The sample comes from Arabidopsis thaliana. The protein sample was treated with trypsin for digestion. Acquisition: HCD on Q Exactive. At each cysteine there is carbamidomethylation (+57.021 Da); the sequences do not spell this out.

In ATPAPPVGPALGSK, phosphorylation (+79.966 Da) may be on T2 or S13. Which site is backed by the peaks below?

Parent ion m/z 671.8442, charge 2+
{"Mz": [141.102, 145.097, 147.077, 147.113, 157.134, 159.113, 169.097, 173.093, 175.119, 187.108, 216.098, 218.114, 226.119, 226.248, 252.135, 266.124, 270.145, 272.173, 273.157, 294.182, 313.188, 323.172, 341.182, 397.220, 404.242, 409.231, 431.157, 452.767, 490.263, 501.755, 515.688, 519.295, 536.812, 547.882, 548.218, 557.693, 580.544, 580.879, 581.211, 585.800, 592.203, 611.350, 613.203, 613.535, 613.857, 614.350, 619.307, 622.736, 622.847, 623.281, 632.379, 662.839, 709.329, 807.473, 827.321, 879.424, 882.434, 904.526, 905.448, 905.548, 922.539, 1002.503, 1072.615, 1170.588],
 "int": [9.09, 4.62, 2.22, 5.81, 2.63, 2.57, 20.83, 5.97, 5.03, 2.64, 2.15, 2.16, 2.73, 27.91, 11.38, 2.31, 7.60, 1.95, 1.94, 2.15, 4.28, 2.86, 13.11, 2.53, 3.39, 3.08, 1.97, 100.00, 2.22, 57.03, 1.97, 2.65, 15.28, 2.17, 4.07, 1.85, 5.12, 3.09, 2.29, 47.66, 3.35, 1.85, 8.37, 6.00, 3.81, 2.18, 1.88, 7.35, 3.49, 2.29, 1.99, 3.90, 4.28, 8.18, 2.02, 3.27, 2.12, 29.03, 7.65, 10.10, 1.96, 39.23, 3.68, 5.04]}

The modification is placed on S13, which gives ATPAPPVGPALGS(+79.97)K. S13, not T2, is consistent with y(10)(2+) at 501.755, y(12)(2+) at 585.800 and y(10) at 1002.503.

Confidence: secure
Annotation: [(141.102, "internal PA-28"), (145.097, "a(2)"), (147.113, "y(1)"), (169.097, "internal PA"), (173.093, "b(2)"), (226.119, "internal GPA"), (252.135, "b(3)-18"), (270.145, "b(3)"), (273.157, "y(3)-98"), (294.182, "internal PPV"), (313.188, "a(4)"), (323.172, "b(4)-18"), (341.182, "b(4)"), (404.242, "y(9)-98(2+)"), (452.767, "y(10)-98(2+)"), (501.755, "y(10)(2+)"), (519.295, "internal PAPPVG"), (536.812, "y(12)-98(2+)"), (585.800, "y(12)(2+)"), (611.350, "y(7)-98"), (662.839, "prec-18(2+)"), (709.329, "y(7)"), (807.473, "y(9)-98"), (904.526, "y(10)-98"), (905.448, "y(9)"), (1002.503, "y(10)"), (1072.615, "y(12)-98"), (1170.588, "y(12)")]